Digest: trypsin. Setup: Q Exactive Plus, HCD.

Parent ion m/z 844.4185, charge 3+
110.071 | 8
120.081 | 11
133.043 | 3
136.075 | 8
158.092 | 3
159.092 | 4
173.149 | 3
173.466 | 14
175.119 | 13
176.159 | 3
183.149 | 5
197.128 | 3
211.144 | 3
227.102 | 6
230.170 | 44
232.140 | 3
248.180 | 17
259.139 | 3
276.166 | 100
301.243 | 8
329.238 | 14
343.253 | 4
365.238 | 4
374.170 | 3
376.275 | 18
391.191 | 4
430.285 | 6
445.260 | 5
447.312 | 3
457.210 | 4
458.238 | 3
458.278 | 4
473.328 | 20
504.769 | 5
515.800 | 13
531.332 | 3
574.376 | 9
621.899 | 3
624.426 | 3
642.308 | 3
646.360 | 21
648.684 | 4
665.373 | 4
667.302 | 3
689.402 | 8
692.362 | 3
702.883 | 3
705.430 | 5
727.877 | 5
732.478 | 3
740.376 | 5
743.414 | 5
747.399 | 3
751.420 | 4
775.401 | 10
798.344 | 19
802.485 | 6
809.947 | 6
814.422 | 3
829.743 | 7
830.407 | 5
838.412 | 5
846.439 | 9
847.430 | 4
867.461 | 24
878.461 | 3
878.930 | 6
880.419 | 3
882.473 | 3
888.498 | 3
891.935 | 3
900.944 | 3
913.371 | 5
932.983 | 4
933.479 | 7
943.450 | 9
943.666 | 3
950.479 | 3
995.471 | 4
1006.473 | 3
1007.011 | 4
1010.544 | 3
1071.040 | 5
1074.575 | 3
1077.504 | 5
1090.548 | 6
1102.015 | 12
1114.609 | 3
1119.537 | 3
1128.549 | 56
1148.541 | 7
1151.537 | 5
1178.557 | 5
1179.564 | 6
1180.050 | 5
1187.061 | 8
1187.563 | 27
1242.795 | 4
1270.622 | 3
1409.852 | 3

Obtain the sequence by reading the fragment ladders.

Neutral precursor mass: 2530.234 Da, from m/z 844.4185 at charge 3+.

In the y series, reading runs from the C-terminus and begins at water plus a proton (19.018):
y1 175.119: +156.101 = R
y2 276.166: +101.047 = T
y3 391.191: +115.025 = D
y5 667.302: +276.111 = a gap, perhaps E + F
y6 798.344: +131.042 = M
y7 913.371: +115.027 = D
y8 1270.622: +357.251 = K(+229.16)
End of the y ladder to MH+: 1260.62 = an open gap

b ladder from the N-terminus, baseline proton = 1.007:
b1 329.238: +328.231 = V with the terminal +229.16
b2 430.285: +101.047 = T
b3 531.332: +101.047 = T
b4 646.360: +115.028 = D
b5 775.401: +129.041 = E
b6 846.439: +71.038 = A
b7 1006.473: +160.034 = C(+57.02)
b8 1077.504: +71.031 = A
b9 1148.541: +71.037 = A

The complement of y 1270.622 lies 113.09 from b 1148.541: L/I

Reading, N- to C-terminus: [TMT6plex]-VTTDEAC[Carbamidomethyl]AALK[TMT6plex]DM{276.111}DTR (unresolved stretches are given as masses). Each L may be isoleucine.

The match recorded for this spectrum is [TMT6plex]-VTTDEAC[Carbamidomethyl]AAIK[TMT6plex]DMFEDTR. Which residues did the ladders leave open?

- FE: calculated 276.111, observed 276.111
The whole peptide comes to 2530.245 Da, against 2530.234 measured.

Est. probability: 99%
What each peak is: [(175.119, "y1"), (276.166, "y2"), (391.191, "y3"), (667.302, "y5"), (798.344, "y6"), (913.371, "y7"), (1270.622, "y8"), (692.362, "y9++"), (727.877, "y10++"), (878.930, "y13++"), (943.450, "y14++"), (1102.015, "y17++"), (329.238, "b1"), (430.285, "b2"), (531.332, "b3"), (646.360, "b4"), (775.401, "b5"), (846.439, "b6"), (1006.473, "b7"), (1077.504, "b8"), (1148.541, "b9"), (809.947, "b11++"), (867.461, "b12++"), (932.983, "b13++"), (1071.040, "b15++"), (1128.549, "b16++"), (158.092, "y1-NH3"), (259.139, "y2-NH3"), (374.170, "y3-NH3"), (1119.537, "b16-H2O++"), (301.243, "a1"), (838.412, "precursor-H2O+++"), (120.081, "immonium F"), (133.043, "immonium C(cam)"), (230.170, "whole tag"), (933.479, "b13++ M+1")]